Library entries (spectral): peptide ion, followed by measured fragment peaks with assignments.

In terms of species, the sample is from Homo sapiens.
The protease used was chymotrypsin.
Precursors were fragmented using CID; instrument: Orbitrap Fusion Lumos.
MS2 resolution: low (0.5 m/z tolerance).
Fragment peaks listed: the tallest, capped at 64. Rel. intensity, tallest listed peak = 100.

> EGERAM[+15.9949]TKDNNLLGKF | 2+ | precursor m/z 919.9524
351.27	3	y3
464.39	3	y4
577.45	2	y5
680.45	2	?
690.46	4	b6
691.45	3	?
695.56	2	?
699.49	2	?
704.45	3	?
713.25	4	?
718.81	3	?
727.65	7	?
730.85	4	?
736.80	6	?
741.20	2	?
745.00	5	?
755.56	3	?
756.49	3	?
762.77	6	?
764.95	2	?
773.08	4	?
773.73	4	?
788.48	4	y7-NH3
796.45	5	?
797.20	10	?
805.74	51	y7
806.64	13	y7 13C
807.55	6	?
814.87	4	?
823.74	6	?
828.45	9	?
829.22	20	?
837.53	35	b15++
838.30	39	?
846.46	2	?
847.08	4	?
855.70	26	y15++
856.59	8	?
870.37	8	?
871.27	5	?
879.33	55	?
880.26	17	?
888.03	72	?
888.73	100	?
893.69	2	?
901.77	5	?
902.71	18	y8-H2O or b8-NH3
903.66	5	?
911.32	40	parent-H2O++
912.11	22	?
970.53	7	?
971.53	3	?
1016.51	4	b9-H2O
1017.50	3	?
1034.54	19	b9
1035.50	9	b9 13C
1036.50	3	?
1149.67	3	y10
1375.65	4	b12
1376.70	3	b12 13C
1424.79	3	?
1425.77	2	?
1488.83	7	b13
1489.80	5	b13 13C
Certainty: 0.99

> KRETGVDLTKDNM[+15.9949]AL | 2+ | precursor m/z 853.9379
464.30	3	y4
613.60	2	?
643.44	2	a6
655.42	2	?
671.45	4	b6
672.48	4	?
673.47	3	?
679.62	2	?
707.39	4	y6
719.42	2	?
720.86	3	?
721.64	3	?
722.49	2	?
744.42	2	?
747.73	3	?
748.64	2	?
753.09	5	?
754.17	2	?
756.72	10	?
757.71	3	?
758.53	2	?
765.49	3	?
766.46	2	?
779.64	3	?
780.50	2	?
786.53	20	b7
787.58	9	b7 13C
788.69	12	b14++
789.71	7	?
790.56	7	?
791.50	2	?
797.65	4	?
805.22	3	?
808.50	4	y7
809.45	3	y7 13C
813.30	15	?
814.14	11	?
818.40	3	?
819.48	2	?
820.47	3	?
822.25	100	?
823.19	23	?
831.59	2	?
835.52	7	?
836.48	22	?
837.47	11	?
838.52	4	?
844.81	7	?
845.43	9	?
846.12	8	?
857.51	3	?
899.55	5	b8
900.55	2	b8 13C
921.53	12	y8
922.53	5	y8 13C
923.51	2	?
982.60	2	b9-H2O
1000.60	2	b9
1036.58	2	y9
1128.69	7	b10
1129.67	4	b10 13C
1243.74	14	b11
1244.74	9	b11 13C
1245.73	3	?
Certainty: 0.99